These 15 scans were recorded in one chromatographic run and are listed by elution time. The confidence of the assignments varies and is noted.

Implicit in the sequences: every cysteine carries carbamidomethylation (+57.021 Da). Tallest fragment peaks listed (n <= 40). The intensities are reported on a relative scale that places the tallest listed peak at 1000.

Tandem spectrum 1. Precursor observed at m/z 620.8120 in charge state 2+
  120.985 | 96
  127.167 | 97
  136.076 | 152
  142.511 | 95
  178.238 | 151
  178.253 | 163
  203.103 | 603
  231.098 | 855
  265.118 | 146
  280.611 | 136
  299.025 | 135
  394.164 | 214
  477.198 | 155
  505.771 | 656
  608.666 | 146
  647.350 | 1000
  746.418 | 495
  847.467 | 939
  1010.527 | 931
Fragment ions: 647.350: y5, 746.418: y6, 847.467: y7, 1010.527: y8, 505.771: y8(2+), 231.098: b2, 394.164: b3, 477.198: b4-H2O, 203.103: a2, 265.118: YT internal, 136.076: Y immonium
Proposed peptides:
#1 TEYTVSEQRK - 0.90
Modified residues: none
Elemental formula: C52H85N15O20
Share of listed intensity explained: 86%

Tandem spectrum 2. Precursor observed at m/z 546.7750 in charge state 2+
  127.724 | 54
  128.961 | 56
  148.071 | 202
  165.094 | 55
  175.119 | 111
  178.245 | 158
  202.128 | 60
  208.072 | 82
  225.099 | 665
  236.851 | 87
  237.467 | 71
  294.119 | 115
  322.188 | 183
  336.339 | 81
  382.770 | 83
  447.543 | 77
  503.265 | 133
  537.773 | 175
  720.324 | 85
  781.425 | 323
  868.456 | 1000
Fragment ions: 175.119: y1, 781.425: y7, 868.456: y8, 503.265: y9(2+), 225.099: b2, 294.119: b3-H2O, 537.773: precursor-H2O(2+)
Proposed peptides:
#1 SHSGYTLTAR - 0.90
Modified residues: none
Elemental formula: C46H73N15O16
Share of listed intensity explained: 65%

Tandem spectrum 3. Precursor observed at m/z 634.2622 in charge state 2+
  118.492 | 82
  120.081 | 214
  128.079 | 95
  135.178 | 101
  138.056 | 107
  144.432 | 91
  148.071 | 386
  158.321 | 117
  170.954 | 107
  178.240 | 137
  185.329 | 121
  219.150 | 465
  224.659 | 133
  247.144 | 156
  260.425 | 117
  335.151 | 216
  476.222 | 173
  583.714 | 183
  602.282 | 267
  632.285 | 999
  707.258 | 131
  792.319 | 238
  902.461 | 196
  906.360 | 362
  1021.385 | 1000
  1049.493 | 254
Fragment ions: 335.151: y2, 632.285: y5, 792.319: y6, 906.360: y7, 1021.385: y8, 247.144: b2, 476.222: b4, 219.150: a2, 120.081: F immonium
Proposed peptides:
#1 FVDNCPAECR - 0.99
Modified residues: only the fixed ones
Elemental formula: C51H78N16O18S2
Share of listed intensity explained: 59%

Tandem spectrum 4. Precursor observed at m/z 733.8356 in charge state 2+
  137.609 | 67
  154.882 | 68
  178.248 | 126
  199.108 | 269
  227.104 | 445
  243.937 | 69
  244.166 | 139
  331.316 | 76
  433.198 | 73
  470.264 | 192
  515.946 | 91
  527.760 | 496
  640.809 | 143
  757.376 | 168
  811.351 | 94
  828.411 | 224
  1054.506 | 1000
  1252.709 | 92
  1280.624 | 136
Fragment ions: 244.166: y2, 470.264: y4, 757.376: y7, 828.411: y8, 1054.506: y10, 527.760: y10(2+), 1280.624: y12, 640.809: y12(2+), 811.351: b8, 199.108: EP-CO internal, 227.104: EP internal
Proposed peptides:
#1 GEPEPEATGEPEPK - 0.99
Modified residues: none
Elemental formula: C62H95N15O26
Share of listed intensity explained: 83%

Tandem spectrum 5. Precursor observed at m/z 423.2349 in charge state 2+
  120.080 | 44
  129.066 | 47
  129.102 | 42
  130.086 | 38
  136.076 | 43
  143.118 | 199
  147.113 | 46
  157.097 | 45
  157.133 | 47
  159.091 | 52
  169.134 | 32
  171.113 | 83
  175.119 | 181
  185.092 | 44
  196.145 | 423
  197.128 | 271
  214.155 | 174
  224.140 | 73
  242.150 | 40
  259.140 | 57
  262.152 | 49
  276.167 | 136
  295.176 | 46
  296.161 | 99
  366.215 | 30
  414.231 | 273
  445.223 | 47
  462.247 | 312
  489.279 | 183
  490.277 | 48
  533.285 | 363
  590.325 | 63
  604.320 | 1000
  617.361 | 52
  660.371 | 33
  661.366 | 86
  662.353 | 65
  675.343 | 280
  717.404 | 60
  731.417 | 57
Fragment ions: 175.119: y1, 276.167: y2, 462.247: y3, 533.285: y4, 604.320: y5, 717.404: y6, 242.150: b2, 259.140: y2-NH3, 445.223: y3-NH3, 224.140: b2-H2O, 295.176: b3-H2O, 296.161: b3-NH3, 366.215: b4-H2O, 214.155: a2, 414.231: precursor-H2O(2+), 159.091: W immonium
Proposed peptides:
#1 QIAAWTR - 0.99
Modified residues: none
Elemental formula: C38H60N12O10
Share of listed intensity explained: 56%

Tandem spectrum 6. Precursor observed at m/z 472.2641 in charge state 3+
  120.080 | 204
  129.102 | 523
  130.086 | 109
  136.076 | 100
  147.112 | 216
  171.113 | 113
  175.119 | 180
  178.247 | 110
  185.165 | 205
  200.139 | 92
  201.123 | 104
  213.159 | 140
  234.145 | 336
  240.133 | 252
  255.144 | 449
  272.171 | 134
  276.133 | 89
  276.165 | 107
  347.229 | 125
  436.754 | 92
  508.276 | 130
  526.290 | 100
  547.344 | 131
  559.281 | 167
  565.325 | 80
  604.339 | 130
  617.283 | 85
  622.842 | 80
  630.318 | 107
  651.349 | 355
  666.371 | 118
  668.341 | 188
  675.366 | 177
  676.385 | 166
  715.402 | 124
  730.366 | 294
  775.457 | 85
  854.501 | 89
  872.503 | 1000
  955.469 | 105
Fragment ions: 147.112: y1, 234.145: y2, 347.229: y3, 547.344: y5, 676.385: y6, 775.457: y7, 872.503: y8, 436.754: y8(2+), 565.325: y10(2+), 622.842: y11(2+), 651.349: y12(2+), 171.113: b2, 129.102: y1-H2O, 130.086: y1-NH3, 854.501: y8-H2O, 185.165: VI-CO internal, 201.123: TV internal, 213.159: VI internal, 526.290: PVETV internal
Proposed peptides:
#1 LGDEKPVETVISK - 0.99
Modified residues: none
Elemental formula: C62H107N15O22
Share of listed intensity explained: 55%

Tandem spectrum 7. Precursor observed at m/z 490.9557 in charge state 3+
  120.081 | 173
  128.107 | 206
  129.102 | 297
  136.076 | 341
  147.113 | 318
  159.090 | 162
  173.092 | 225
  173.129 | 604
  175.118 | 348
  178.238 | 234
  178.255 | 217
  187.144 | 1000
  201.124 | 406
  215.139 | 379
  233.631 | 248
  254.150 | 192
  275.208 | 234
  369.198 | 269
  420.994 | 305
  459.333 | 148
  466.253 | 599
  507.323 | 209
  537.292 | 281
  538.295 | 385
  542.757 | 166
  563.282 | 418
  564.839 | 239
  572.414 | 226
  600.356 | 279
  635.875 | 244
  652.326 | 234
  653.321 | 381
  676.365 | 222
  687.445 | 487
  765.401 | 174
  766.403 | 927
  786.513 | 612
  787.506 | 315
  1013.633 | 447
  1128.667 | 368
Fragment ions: 147.113: y1, 275.208: y2, 459.333: y4, 572.414: y5, 687.445: y6, 786.513: y7, 1013.633: y10, 507.323: y10(2+), 1128.667: y11, 564.839: y11(2+), 600.356: y12(2+), 635.875: y13(2+), 201.124: b2, 129.102: y1-H2O, 254.150: b3-H2O, 766.403: b9-H2O, 173.129: a2, 173.092: TA internal
Proposed peptides:
#1 VTAADGGIVDLALKK - 0.99
Modified residues: none
Elemental formula: C65H115N17O21
Share of listed intensity explained: 48%

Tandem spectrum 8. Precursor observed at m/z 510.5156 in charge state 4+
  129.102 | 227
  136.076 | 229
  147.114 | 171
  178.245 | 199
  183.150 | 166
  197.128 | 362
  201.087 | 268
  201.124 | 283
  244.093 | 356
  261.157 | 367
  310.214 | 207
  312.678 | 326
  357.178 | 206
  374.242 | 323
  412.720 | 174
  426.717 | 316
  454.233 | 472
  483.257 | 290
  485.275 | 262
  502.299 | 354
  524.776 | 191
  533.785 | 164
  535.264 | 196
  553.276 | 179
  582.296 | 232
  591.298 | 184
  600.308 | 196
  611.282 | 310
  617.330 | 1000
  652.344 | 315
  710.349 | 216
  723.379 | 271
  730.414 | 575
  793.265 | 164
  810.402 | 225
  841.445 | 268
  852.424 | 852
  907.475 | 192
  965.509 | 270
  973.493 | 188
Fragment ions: 147.114: y1, 261.157: y2, 374.242: y3, 502.299: y4, 617.330: y5, 730.414: y6, 973.493: y8, 553.276: b5, 652.344: b6, 723.379: b7, 852.424: b8, 426.717: b8(2+), 965.509: b9, 483.257: b9(2+), 533.785: b10(2+), 591.298: b11(2+), 129.102: y1-H2O, 485.275: y4-NH3, 600.308: y5-NH3, 841.445: y7-NH3, 535.264: b5-H2O, 524.776: b10-H2O(2+), 582.296: b11-H2O(2+), 201.087: AE internal, 244.093: DQ internal, 357.178: DQL internal
Proposed peptides:
#1 KHTDAVAELTDQLDQLNK - 0.99
Modified residues: none
Elemental formula: C86H143N25O32
Share of listed intensity explained: 70%

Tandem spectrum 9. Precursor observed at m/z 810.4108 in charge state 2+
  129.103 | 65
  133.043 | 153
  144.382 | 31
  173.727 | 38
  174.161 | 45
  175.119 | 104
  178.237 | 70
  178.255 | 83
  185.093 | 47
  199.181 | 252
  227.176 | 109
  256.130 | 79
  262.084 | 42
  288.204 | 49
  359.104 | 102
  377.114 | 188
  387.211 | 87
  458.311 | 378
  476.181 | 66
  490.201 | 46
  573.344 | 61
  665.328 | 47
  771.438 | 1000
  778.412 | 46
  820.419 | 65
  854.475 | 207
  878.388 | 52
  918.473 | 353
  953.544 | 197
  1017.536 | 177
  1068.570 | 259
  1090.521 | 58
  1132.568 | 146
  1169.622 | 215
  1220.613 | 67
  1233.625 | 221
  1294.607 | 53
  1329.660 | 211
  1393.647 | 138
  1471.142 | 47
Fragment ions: 175.119: y1, 288.204: y2, 458.311: y4, 573.344: y5, 771.438: y7, 918.473: y8, 1017.536: y9, 1132.568: y10, 1233.625: y11, 1393.647: y12, 227.176: b2, 387.211: b3, 854.475: y8-CH4SO, 953.544: y9-CH4SO, 1068.570: y10-CH4SO, 1169.622: y11-CH4SO, 199.181: a2, 778.412: precursor-CH4SO(2+), 262.084: CT internal, 359.104: CTD-H2O internal, 377.114: CTD internal, 476.181: CTDV internal, 490.201: LCTD internal, 133.043: C(cam) immonium
Proposed peptides:
#1 LLCTDVM(+15.99)PTDGLIR - 0.99
Modified residues: oxidation on M7
Elemental formula: C68H118N18O23S2
Share of listed intensity explained: 81%

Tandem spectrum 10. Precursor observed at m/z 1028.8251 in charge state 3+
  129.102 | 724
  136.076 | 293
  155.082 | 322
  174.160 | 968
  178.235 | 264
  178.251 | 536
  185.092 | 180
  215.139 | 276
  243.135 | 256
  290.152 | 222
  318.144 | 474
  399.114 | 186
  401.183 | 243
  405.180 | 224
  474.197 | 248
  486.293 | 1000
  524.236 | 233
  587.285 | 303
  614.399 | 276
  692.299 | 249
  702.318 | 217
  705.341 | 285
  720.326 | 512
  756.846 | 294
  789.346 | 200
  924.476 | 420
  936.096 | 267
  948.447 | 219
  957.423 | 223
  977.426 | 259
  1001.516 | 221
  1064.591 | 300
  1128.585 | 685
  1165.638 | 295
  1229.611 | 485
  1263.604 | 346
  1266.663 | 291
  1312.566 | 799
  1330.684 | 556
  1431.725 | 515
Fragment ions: 486.293: y4, 614.399: y5, 924.476: y7, 1128.585: y9, 1229.611: y10, 1330.684: y11, 1431.725: y12, 243.135: b2, 129.102: y1-H2O, 1165.638: y10-CH4SO, 215.139: a2, 318.144: PGY internal, 405.180: PGYS internal, 136.076: Y immonium
Proposed peptides:
#1 IEPGYSSIDSSTTTDVTTTGFYM(+15.99)KPLEK - 0.90
Modified residues: oxidation on M23
Elemental formula: C135H210N30O50S
Share of listed intensity explained: 44%

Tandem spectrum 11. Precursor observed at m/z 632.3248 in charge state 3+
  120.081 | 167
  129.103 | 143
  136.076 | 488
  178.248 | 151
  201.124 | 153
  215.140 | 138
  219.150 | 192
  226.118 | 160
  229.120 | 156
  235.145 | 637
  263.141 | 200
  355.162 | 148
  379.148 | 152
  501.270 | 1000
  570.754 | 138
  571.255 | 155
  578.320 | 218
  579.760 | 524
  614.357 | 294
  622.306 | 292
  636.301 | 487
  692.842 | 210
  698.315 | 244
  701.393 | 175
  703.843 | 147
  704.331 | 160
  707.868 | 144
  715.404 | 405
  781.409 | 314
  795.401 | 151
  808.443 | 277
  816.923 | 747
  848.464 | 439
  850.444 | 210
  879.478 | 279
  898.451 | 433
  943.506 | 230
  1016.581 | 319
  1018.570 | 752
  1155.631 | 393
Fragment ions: 614.357: y6, 701.393: y7, 848.464: y8, 1018.570: y10, 1155.631: y11, 578.320: y11(2+), 707.868: y13(2+), 781.409: y14(2+), 816.923: y15(2+), 898.451: y16(2+), 263.141: b2, 501.270: y10-NH3(2+), 235.145: a2, 215.140: LT internal, 226.118: GPA internal, 379.148: AFC internal, 120.081: F immonium, 136.076: Y immonium
Proposed peptides:
#1 VYAFCVHGIFSGPALTR - 0.99
Modified residues: only the fixed ones
Elemental formula: C88H131N23O22S
Share of listed intensity explained: 57%

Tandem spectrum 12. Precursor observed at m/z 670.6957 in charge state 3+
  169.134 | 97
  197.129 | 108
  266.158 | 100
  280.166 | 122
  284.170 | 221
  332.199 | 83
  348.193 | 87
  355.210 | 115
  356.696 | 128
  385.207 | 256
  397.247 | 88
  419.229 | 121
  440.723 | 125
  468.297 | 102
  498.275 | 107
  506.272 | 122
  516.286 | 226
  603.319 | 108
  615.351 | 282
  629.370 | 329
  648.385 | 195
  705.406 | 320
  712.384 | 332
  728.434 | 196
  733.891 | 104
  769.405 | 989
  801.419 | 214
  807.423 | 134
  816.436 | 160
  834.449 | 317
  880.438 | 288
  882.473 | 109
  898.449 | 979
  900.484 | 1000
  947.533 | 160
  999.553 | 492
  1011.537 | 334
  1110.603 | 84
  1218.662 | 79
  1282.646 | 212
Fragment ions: 284.170: y2, 355.210: y3, 468.297: y4, 712.384: y6, 356.696: y6(2+), 769.405: y7, 385.207: y7(2+), 898.449: y8, 1011.537: y9, 506.272: y9(2+), 1110.603: y10, 1282.646: y12, 733.891: y14(2+), 807.423: y15(2+), 197.129: b2, 397.247: b4, 615.351: b6, 728.434: b7, 900.484: b9, 999.553: b10, 648.385: y6-CH4SO, 705.406: y7-CH4SO, 834.449: y8-CH4SO, 880.438: y8-H2O, 440.723: y8-H2O(2+), 947.533: y9-CH4SO, 882.473: b9-H2O, 169.134: a2, 332.199: IFA internal, 348.193: SIF internal, 419.229: SIFA internal, 516.286: PSIFA internal, 629.370: PSIFAI internal
Proposed peptides:
#1 VPSIFAIGDVIEGPM(+15.99)LAHK - 0.98
Modified residues: oxidation on M15
Elemental formula: C92H148N22O26S
Share of listed intensity explained: 91%

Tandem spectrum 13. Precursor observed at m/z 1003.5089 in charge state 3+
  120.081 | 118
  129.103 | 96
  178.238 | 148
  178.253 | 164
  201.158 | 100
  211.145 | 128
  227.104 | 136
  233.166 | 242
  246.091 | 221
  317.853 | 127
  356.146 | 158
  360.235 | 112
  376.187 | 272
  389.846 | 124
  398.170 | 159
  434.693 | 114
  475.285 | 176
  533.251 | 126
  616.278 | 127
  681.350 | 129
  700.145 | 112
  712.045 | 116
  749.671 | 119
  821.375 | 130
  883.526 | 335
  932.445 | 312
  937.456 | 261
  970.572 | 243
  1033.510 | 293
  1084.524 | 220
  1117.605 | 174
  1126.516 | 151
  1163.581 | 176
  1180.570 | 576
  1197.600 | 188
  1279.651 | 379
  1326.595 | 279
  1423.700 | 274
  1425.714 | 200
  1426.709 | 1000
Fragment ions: 883.526: y8, 970.572: y9, 1117.605: y10, 376.187: b3, 1084.524: b9, 1197.600: b10, 1423.700: b12, 129.103: y1-H2O, 1180.570: b10-NH3, 937.456: b16-H2O(2+), 233.166: a2, 356.146: EPE internal, 398.170: PADN internal, 120.081: F immonium
Proposed peptides:
#1 IFDICLQGHLPEPEELM(+15.99)SPADNILLK - 0.90
Modified residues: oxidation on M17
Elemental formula: C134H214N32O42S2
Share of listed intensity explained: 39%

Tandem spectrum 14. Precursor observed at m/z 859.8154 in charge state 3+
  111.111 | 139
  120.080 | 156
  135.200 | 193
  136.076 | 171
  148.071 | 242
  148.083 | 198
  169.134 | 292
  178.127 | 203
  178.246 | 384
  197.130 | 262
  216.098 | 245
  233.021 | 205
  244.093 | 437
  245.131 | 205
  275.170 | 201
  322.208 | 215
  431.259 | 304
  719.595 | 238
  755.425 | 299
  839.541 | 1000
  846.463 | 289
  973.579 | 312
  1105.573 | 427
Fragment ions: 431.259: y4, 322.208: y6(2+), 839.541: y8, 973.579: y18(2+), 244.093: b2, 216.098: a2
Proposed peptides:
#1 NELM(+15.99)QLLDKPQLDAIPVLVLGNK - 0.60

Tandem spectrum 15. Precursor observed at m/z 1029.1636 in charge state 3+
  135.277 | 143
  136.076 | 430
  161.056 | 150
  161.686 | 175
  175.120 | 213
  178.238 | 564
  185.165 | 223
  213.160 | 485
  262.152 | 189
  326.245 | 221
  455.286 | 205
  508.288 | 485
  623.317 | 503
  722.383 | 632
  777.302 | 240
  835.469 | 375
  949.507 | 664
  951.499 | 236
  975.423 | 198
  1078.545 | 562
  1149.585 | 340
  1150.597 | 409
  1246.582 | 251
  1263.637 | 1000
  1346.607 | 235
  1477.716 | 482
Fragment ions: 175.120: y1, 262.152: y2, 508.288: y4, 623.317: y5, 722.383: y6, 835.469: y7, 949.507: y8, 1078.545: y9, 1149.585: y10, 1263.637: y11, 1477.716: y13, 213.160: b2, 326.245: b3, 455.286: b4, 1346.607: b12, 185.165: a2, 136.076: Y immonium, 1150.597: y10 isotope
Proposed peptides:
#1 LVIESDNAQNFDYVDVNAENLVDFVSR - 0.99
Modified residues: none
Elemental formula: C135H205N35O48
Share of listed intensity explained: 80%

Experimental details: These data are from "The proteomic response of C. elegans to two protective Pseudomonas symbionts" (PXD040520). Organism: Caenorhabditis elegans. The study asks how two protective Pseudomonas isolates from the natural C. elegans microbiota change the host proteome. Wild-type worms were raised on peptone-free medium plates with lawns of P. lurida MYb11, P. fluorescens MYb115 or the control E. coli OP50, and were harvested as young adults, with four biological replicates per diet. About 1,500 worms per replicate were lysed with SDS/guanidinium buffer, sonicated with glass beads, reduced, alkylated and digested by SP3. Label-free DDA HCD nanoLC-MS/MS used a 2 h gradient on a 50 cm C18 column with an Orbitrap Fusion Lumos. The sample: material: whole body; genotype: wild type; treatment: Escherichia coli OP50 (control); time: 12 h post L4 (young adult); medium: peptone-free medium plates. Proteolysis: trypsin. The spectra come from Orbitrap Fusion Lumos, and fragmentation was by HCD.